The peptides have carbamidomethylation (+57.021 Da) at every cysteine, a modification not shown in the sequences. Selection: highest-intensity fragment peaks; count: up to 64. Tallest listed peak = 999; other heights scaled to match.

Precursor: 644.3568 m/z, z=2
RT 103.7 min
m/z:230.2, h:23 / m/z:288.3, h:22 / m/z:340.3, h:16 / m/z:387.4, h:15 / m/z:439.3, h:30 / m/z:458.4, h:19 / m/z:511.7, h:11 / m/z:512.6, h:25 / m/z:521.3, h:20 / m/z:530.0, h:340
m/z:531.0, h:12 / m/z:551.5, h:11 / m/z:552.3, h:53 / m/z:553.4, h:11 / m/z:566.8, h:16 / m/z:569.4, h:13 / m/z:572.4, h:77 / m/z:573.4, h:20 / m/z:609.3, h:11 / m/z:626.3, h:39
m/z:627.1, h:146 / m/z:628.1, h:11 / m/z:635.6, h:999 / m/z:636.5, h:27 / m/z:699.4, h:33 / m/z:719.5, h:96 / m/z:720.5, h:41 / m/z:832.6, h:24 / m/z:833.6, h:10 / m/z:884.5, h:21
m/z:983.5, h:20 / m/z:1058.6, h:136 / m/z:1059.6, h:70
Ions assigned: y2 at 288.3, y3 at 387.4, y4 at 458.4, y5 at 572.4, y6 at 719.5, y7 at 832.6, y9 at 1058.6, y9^2 at 530.0, b2 at 230.2, b5 at 569.4, b4-NH3 at 439.3, b5-NH3 at 552.3, b6-NH3 at 699.4, b8-NH3 at 884.5, b9-NH3 at 983.5, precursor-H2O^2 at 635.6, b5-NH3 13C at 553.4, y5 13C at 573.4, y6 13C at 720.5, y7 13C at 833.6, y9 13C at 1059.6
Top candidate: QTPELFNAVLR
Certainty: almost certain
Runners-up: n/a
PTMs: none
Elemental formula: C58H94N16O17
Monoisotopic mass: 1286.6983 Da
Intensity explained: 86%
Protein: Uncharacterized protein (A0A8W8IGH8)
Observed mass: 1286.699 Da

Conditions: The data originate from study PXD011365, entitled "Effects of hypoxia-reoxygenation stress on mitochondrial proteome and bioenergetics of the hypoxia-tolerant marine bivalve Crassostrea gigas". Source organism: Magallana gigas. Sample details: material: gill mitochondria; extract: phosphoprotein-enriched mitochondrial proteins. Digestion of the proteins employed trypsin. Precursors were fragmented using CID. Expect fragment mass errors of up to 0.5 m/z.